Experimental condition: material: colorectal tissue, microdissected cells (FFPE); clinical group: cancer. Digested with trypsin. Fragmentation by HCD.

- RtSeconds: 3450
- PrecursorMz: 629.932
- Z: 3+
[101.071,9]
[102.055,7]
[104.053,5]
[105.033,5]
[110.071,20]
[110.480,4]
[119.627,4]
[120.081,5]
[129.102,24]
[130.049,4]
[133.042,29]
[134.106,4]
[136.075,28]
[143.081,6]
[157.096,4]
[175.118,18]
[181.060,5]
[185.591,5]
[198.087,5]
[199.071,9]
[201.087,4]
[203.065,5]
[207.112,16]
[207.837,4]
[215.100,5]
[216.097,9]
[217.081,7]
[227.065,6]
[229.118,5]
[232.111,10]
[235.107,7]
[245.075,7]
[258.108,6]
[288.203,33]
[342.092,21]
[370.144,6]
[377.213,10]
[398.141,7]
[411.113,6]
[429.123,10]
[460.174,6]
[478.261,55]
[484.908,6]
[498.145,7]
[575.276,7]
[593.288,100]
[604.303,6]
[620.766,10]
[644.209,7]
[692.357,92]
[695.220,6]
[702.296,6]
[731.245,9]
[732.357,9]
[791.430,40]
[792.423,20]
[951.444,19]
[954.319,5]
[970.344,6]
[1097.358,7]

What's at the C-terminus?
Arginine (R)

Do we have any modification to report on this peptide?
Yes, it has carbamidomethylation on C10.

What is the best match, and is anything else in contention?
1. EDDSSQSSTC[+57.0215]VVDTTTR 0.99

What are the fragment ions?
immonium Q at 101.071 | a1 at 102.055 | immonium C(cam) at 133.042 | y1 at 175.118 | internal SQ-H2O at 198.087 | internal DS at 203.065 | internal VD at 215.100 | internal SQ at 216.097 | a2 at 217.081 | b2-H2O at 227.065 | b2 at 245.075 | b3-H2O at 342.092 | y3 at 377.213 | b4-H2O at 429.123 | y4 at 478.261 | y5-H2O at 575.276 | y5 at 593.288 | b6-H2O at 644.209 | y6 at 692.357 | b7-H2O at 731.245 | y7 at 791.430 | y8 at 951.444 | b10 at 1097.358

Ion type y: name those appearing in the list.
y1, y3, y4, y5, y6, y7 and y8.

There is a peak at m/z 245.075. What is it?
m/z 245.075 is b2: the first 2 residues (ED), charge 1+.

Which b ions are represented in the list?
b2 and b10.